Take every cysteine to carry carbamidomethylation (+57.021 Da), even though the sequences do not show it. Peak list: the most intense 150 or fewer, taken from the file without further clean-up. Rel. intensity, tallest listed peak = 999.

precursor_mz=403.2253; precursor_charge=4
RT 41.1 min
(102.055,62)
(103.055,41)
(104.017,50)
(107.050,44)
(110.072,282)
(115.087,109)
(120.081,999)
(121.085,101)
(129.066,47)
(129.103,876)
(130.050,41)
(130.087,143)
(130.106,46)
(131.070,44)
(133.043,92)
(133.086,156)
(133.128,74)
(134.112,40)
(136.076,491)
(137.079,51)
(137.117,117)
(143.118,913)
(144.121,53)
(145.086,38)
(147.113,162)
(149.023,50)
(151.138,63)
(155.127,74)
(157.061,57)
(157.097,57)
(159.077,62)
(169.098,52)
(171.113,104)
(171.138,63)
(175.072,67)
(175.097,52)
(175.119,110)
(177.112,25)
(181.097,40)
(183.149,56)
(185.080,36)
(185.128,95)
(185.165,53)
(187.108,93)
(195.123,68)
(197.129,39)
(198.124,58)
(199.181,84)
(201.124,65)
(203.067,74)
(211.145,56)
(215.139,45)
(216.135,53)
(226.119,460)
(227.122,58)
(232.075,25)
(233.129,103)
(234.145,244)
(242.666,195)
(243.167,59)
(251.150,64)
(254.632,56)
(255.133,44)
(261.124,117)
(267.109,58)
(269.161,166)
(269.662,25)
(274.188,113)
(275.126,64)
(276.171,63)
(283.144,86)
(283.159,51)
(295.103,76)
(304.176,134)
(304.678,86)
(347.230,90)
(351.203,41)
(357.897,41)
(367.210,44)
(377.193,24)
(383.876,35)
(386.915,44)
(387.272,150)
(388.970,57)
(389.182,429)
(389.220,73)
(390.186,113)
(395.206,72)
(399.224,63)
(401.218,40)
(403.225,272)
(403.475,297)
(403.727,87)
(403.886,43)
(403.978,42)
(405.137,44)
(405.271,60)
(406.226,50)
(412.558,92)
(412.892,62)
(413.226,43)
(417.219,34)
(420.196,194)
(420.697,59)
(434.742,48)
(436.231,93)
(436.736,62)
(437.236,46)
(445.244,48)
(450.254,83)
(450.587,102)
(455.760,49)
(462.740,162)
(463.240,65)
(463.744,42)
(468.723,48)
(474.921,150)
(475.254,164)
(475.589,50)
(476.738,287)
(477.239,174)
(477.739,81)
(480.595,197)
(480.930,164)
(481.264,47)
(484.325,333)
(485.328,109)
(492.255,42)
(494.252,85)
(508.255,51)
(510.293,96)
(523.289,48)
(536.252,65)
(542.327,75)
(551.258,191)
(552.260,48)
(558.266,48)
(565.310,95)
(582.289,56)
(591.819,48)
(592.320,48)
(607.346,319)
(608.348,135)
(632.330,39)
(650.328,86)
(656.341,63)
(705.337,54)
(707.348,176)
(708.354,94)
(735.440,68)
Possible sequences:
* GIKEHYFKPYISK | high
Modifications: none
Calculated monoisotopic mass: 1608.8664 Da
Error: +3.5 ppm
Matched intensity: 44%
Taxon: Homo sapiens
Neutral mass: 1608.872 Da
Fragment matches:
102.055,imm. E
110.072,imm. H
120.081,imm. F
121.085,imm. F 13C
129.103,y1-H2O
130.087,y1-NH3
130.106,y1-H2O 13C
136.076,imm. Y
137.079,imm. Y 13C
143.118,a2
144.121,a2 13C
147.113,y1
171.113,b2
216.135,y2-H2O
234.145,y2
283.159,b5 2+
304.176,y5 2+
304.678,y5 2+ 13C
347.230,y3
377.193,KEH-H2O internal
388.970,y12 4+
389.220,KPY internal
395.206,KEH internal
403.225,precursor 4+
403.475,precursor 4+ 13C
403.727,precursor 4+ 13C2
403.978,precursor 4+ 13C3
480.595,y11 3+
480.930,y11 3+ 13C
481.264,y11 3+ 13C2
510.293,y4
523.289,y8 2+
558.266,KEHY internal
565.310,b5
591.819,y9 2+
592.320,y9 2+ 13C
607.346,y5
608.348,y5 13C
632.330,b10 2+
656.341,y10 2+
735.440,y6

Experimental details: Sample origin: Homo sapiens. The sample: strain: SH-SY5Y; material: cells; genotype: tetracycline-inducible TrkA expression, induced; treatment: NGF, unstimulated control (SILAC mix); method: Q Exactive, triple SILAC labelling; extract: TrkA interactome pull-down; silac time points: 0, 5, 10 min. Proteins were proteolysed with trypsin. Fragmentation: HCD.